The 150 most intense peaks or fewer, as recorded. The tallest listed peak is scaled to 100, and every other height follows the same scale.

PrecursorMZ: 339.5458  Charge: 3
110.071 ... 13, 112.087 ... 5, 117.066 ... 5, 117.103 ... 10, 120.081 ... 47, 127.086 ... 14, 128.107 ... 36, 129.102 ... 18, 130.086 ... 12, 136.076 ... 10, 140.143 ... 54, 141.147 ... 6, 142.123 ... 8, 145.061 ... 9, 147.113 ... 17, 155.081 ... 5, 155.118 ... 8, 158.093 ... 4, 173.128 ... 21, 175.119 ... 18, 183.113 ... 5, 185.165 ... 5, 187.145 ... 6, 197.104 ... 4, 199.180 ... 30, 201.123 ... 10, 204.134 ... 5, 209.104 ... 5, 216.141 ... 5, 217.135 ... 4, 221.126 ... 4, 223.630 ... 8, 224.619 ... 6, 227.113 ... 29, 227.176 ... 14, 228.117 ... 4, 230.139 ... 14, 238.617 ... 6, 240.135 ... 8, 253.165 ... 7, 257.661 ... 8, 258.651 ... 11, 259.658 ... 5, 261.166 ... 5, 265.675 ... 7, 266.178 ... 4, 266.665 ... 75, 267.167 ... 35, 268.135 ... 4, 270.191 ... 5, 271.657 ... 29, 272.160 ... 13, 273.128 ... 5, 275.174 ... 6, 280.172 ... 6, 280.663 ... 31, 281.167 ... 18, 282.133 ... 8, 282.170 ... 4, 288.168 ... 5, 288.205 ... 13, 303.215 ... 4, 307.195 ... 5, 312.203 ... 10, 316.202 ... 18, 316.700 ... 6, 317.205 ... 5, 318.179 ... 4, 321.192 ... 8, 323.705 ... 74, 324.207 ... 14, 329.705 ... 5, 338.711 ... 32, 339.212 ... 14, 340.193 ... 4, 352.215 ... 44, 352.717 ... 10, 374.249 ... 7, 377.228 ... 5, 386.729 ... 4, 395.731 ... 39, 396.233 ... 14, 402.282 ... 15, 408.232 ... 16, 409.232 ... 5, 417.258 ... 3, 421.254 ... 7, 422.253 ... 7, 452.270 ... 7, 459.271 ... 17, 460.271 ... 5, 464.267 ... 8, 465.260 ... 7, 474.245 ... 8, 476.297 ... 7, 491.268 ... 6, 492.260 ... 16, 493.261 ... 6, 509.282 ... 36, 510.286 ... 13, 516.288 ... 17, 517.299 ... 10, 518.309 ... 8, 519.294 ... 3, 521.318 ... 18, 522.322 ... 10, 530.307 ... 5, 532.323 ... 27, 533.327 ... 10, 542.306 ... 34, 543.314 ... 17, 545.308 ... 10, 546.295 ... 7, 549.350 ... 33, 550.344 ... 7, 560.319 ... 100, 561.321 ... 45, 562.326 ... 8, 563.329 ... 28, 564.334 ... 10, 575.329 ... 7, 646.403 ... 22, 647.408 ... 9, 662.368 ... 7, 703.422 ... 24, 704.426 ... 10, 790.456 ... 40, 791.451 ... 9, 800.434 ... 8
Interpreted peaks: 147.113 = y1 +K; 303.215 = y2 +R; 402.282 = y3 +V; 549.350 = y4 +F; 646.403 = y5 +P; 323.705 = y5²⁺; 703.422 = y6 +G; 352.215 = y6²⁺; 790.456 = y7 +S; 395.731 = y7²⁺; 452.270 = y8²⁺ +L; 227.176 = b2 +IL; 129.102 = y1-H2O; 130.086 = y1-NH3; 532.323 = y4-NH3; 266.665 = y4-NH3²⁺; 386.729 = y7-H2O²⁺; 199.180 = a2; 112.087 = imm R-NH3; 120.081 = imm F; 267.167 = y4-NH3²⁺ 13C; 324.207 = y5²⁺ 13C; 352.717 = y6²⁺ 13C; 396.233 = y7²⁺ 13C; 533.327 = y4-NH3 13C; 647.408 = y5 13C; 704.426 = y6 13C
Ranking:
1) ILSGPFVRK - 0.99
Formula: C48H81N13O11; Monoisotopic mass: 1015.6179 Da; Explained intensity: 35%; From protein: Trifunctional purine biosynthetic protein adenosine-3 (Gart, Q64737); Taxon: Mus musculus

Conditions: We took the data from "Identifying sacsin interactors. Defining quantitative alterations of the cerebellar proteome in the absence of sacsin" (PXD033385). Species in the dataset: Homo sapiens and Mus musculus. Mouse cerebellum lysed in 8 M urea, in-solution trypsin digestion, label-free nLC-ESI-MS/MS on Orbitrap Exploris 480; sacsin immunoprecipitation eluates from differentiated SH-SY5Y cells analysed on Q Exactive HF. Digestion was done with trypsin. Fragmentation by HCD.